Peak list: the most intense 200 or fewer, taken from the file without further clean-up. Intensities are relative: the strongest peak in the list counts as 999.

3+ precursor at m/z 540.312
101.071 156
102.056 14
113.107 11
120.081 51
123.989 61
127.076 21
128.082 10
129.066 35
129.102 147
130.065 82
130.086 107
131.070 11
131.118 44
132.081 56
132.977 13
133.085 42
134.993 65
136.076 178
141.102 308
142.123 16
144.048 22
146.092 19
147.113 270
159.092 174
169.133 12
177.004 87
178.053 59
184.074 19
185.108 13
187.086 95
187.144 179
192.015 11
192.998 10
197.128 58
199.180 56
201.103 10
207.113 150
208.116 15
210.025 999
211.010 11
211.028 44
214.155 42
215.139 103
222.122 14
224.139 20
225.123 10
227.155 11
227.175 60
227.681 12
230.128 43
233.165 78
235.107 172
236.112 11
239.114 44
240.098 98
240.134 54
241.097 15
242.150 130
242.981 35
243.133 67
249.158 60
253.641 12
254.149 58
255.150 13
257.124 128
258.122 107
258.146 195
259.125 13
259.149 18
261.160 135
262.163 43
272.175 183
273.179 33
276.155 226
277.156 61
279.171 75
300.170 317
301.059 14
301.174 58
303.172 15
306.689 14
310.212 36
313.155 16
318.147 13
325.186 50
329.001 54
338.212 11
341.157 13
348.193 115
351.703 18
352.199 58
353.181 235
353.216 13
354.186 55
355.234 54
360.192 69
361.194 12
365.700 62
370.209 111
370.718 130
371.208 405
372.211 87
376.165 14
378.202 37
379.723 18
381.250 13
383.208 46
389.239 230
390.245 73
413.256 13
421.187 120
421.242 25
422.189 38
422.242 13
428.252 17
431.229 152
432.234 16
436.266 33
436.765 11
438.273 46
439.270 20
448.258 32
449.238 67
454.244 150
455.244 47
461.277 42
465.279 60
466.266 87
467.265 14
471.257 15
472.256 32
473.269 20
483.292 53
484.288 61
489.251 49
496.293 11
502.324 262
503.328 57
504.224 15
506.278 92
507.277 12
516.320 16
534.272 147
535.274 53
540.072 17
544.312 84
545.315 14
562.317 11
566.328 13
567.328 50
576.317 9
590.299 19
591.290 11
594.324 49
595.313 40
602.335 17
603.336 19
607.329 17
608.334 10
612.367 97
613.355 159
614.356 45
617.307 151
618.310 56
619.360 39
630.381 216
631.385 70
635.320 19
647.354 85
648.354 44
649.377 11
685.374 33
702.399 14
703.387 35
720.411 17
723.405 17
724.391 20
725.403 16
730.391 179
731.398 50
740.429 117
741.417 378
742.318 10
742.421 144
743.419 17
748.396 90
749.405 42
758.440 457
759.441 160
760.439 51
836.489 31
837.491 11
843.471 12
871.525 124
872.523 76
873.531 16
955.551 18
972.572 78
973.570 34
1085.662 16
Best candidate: LWAYLTIQQLLEK (prob. 99%)
Mods: none | Molecular formula: C78H123N17O20 | Calculated monoisotopic mass: 1617.9130 Da | Matched intensity: 62% | Backbone bonds with an ion: 11 of 12 | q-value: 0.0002 | Protein: Inter-alpha-trypsin inhibitor heavy chain 4 (ITIH4, A0ABI7XZM6) | Position in protein: 601-613 | Precursor neutral mass: 1617.914 Da
Fragment ions: y(1) = 147.113; y(2) = 276.155; y(3) = 389.239; y(4) = 502.324; y(5) = 630.381; y(6) = 758.440; y(6)++ = 379.723; y(7) = 871.525; y(7)++ = 436.266; y(8) = 972.572; y(9) = 1085.662; b(2) = 300.170; b(3) = 371.208; b(4) = 534.272; b(5) = 647.354; b(6) = 748.396; y(1)-H2O = 129.102; y(1)-NH3 = 130.086; y(2)-H2O = 258.146; y(5)-H2O = 612.367; y(5)-NH3 = 613.355; y(5)-H2O++ = 306.689; y(6)-H2O = 740.429; y(6)-NH3 = 741.417; y(6)-H2O++ = 370.718; y(8)-NH3 = 955.551; b(6)-H2O = 730.391; b(7)-H2O = 843.471; a(2) = 272.175; a(4) = 506.278; a(5) = 619.360; a(6) = 720.411; int LT-CO = 187.144; int LT-H2O = 197.128; int LL-CO = 199.180; int AY-CO = 207.113; int IQ-CO = 214.155; int LT = 215.139; int LE-H2O = 225.123; int LL = 227.175; int WA-CO = 230.128; int AY = 235.107; int IQ = 242.150; int LE = 243.133; int YL-CO = 249.158; int QQ = 257.124; int WA = 258.122; int YL = 277.156; int AYL = 348.193; int QLL = 355.234; int YLT-H2O = 360.192; int IQQ = 370.209; int YLT = 378.202; int WAY = 421.187; int AYLT = 449.238; int TIQQ = 471.257; int IQQL = 483.292; imm Q = 101.071; imm E = 102.056; imm Y = 136.076; imm W = 159.092; int AY-CO M+1 = 208.116; int AY M+1 = 236.112; int WA M+1 = 259.125; y(2)-H2O M+1 = 259.149; a(2) M+1 = 273.179; b(2) M+1 = 301.174; int YLT-H2O M+1 = 361.194; b(3) M+1 = 372.211; y(3) M+1 = 390.245; int WAY M+1 = 422.189; y(7)++ M+1 = 436.765; y(4) M+1 = 503.328; a(4) M+1 = 507.277; b(4) M+1 = 535.274; y(5)-NH3 M+1 = 614.356; y(5) M+1 = 631.385; b(5) M+1 = 648.354; b(6)-H2O M+1 = 731.398; y(6)-NH3 M+1 = 742.421; y(6)-NH3 M+2 = 743.419; b(6) M+1 = 749.405; y(6) M+1 = 759.441; y(6) M+2 = 760.439; y(7) M+1 = 872.523; y(7) M+2 = 873.531; y(8) M+1 = 973.570

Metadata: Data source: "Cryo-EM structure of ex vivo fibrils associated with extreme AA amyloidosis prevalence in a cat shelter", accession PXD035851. Species sampled: Felis catus. Kidney amyloid fibrils extracted by collagenase digestion, Tris-EDTA homogenisation and water extraction; urea/DTT solubilised, alkylated, trypsin digested, C18 cleanup; nanoLC C18 70 min gradient, Q Exactive positive mode, top-10 HCD DDA. Recorded for this sample: strain: domestic short hair; material: kidney; health: AA amyloidosis with renal failure; setting: animal shelter. Cleavage enzyme: trypsin. Mass spectrometer: Q Exactive. Fragmentation method: HCD.